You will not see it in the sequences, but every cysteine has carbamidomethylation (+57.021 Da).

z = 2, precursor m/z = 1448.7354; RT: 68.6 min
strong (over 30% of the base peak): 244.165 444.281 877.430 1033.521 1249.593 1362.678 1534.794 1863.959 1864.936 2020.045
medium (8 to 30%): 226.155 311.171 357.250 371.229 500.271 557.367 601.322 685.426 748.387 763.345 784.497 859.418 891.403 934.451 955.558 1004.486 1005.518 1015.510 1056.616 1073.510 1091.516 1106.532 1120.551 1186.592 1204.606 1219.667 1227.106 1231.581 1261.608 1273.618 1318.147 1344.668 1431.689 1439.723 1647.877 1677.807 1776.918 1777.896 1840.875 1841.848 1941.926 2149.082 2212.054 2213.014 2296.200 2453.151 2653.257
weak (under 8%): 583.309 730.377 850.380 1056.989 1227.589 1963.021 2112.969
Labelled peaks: none
Best candidate: unknown
Precursor neutral mass: 2895.456 Da

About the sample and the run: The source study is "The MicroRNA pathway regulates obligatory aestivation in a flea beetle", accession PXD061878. Sample species: Psylliodes chrysocephalus. The study asks whether the microRNA pathway regulates obligatory summer dormancy (aestivation) in the cabbage stem flea beetle. Female adults fed dsRNA against Dicer-1 and Drosha, or control dsRNA against GFP, were sampled before aestivation (5 days) and during aestivation (15 days), with controls also at 30 days. Whole-body proteomes were compared by label-free quantification. Sample details: material: whole body, adult females (pool of 4). The digestion used trypsin. Instrument = Q Exactive; fragmentation = HCD.